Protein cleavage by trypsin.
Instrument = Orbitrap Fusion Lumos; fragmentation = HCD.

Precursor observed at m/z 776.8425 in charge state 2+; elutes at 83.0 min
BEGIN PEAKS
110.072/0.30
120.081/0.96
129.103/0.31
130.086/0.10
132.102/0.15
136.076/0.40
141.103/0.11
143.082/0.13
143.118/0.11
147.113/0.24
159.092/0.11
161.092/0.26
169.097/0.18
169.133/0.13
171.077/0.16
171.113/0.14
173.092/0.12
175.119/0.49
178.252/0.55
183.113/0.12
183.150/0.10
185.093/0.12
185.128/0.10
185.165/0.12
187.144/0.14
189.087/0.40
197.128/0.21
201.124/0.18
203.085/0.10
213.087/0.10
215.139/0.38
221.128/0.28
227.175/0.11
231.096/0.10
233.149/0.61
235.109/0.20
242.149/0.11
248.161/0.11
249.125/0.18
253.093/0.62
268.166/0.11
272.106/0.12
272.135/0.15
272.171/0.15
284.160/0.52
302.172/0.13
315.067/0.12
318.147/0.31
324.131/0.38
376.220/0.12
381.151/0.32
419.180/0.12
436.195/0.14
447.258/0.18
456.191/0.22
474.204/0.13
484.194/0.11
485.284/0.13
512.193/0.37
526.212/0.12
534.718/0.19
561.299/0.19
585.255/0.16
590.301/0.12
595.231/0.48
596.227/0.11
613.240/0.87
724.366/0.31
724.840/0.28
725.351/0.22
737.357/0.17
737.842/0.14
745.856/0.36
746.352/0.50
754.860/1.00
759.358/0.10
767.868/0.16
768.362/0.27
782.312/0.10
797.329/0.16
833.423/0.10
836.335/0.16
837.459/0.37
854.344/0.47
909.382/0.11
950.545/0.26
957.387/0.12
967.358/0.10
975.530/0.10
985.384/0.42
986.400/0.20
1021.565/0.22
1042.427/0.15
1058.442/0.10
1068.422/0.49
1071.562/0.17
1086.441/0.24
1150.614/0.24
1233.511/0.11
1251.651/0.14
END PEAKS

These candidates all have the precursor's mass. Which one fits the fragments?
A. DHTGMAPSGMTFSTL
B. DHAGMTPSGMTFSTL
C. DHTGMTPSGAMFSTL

Answer: B
Matching the b and y ions to the spectrum gives 9 for A, 12 for B and 5 for C.

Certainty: confident, 99%
Labelled peaks:
* 110.072 = imm. H
* 120.081 = imm. F
* 132.102 = y1
* 215.139 = y2-H2O
* 233.149 = y2
* 253.093 = b2
* 302.172 = y3-H2O
* 324.131 = b3
* 381.151 = b4
* 474.204 = internal-PSGMT
* 484.194 = b10-H2O++
* 512.193 = b5
* 534.718 = b11-H2O++
* 595.231 = b6-H2O
* 613.240 = b6
* 797.329 = b8
* 836.335 = b9-H2O
* 854.344 = b9
* 957.387 = a10
* 985.384 = b10
* 1058.442 = a11
* 1068.422 = b11-H2O
* 1086.441 = b11
* 1233.511 = b12